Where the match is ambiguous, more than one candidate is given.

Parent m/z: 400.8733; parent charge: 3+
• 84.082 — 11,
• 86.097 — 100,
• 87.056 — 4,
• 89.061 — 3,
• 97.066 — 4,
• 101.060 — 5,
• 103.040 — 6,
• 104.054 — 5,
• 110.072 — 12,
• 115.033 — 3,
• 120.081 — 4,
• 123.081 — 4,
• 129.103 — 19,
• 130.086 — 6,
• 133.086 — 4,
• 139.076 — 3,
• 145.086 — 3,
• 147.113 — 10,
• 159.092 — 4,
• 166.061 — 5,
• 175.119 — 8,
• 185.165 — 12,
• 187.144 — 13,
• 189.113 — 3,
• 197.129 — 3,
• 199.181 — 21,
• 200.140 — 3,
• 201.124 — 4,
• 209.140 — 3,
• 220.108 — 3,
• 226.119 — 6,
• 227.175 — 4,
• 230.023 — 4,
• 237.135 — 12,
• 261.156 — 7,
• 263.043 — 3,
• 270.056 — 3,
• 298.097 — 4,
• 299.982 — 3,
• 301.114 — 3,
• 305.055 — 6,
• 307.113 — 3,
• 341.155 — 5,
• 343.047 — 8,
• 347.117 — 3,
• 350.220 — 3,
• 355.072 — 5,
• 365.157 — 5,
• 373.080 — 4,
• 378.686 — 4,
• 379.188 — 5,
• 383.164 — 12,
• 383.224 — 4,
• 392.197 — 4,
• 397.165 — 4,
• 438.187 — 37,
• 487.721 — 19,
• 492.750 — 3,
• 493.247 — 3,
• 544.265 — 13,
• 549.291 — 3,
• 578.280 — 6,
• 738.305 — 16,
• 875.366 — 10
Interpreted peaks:
  147.113 y1 +K
  261.156 y2 +N
  392.197 y3 +M
  578.280 y4 +W
  738.305 y5 +C(+57.02)
  875.366 y6 +H
  438.187 y6++
  487.721 y7++ +V
  544.265 y8++ +I
  227.175 b2 +II
  129.103 y1-H2O
  130.086 y1-NH3
  199.181 a2
  209.140 int(VH-CO)
  237.135 int(VH)
  298.097 int(HC(+57.02))
  347.117 int(C(+57.02)W)
  350.220 int(IVH)
  397.165 int(VHC(+57.02))
  84.082 immonium K-NH3
  86.097 immonium L/I
  87.056 immonium N
  104.054 immonium M
  110.072 immonium H
  159.092 immonium W
Candidate peptides: {"IIVHC(+57.02)WMNK": 0.99}
Modified residues: carbamidomethylation on C5; Elemental formula: C54H85N15O12S2; Calculated mass: 1199.5944 Da; Bonds covered: 8 of 8; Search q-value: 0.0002; Source protein: Cell division control protein 73 (CDC73, Q06697); Neutral mass: 1199.598 Da; Stretches of unproven order: none

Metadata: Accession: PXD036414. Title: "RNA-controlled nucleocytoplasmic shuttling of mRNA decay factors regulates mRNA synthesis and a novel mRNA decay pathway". This one is from Saccharomyces cerevisiae. Experimental condition: treatment: anti-FLAG pull-down (bait Xrn1-FLAG); extract: SDS-PAGE in-gel tryptic digest. The enzyme used for digestion was trypsin. Acquisition: HCD on Q Exactive.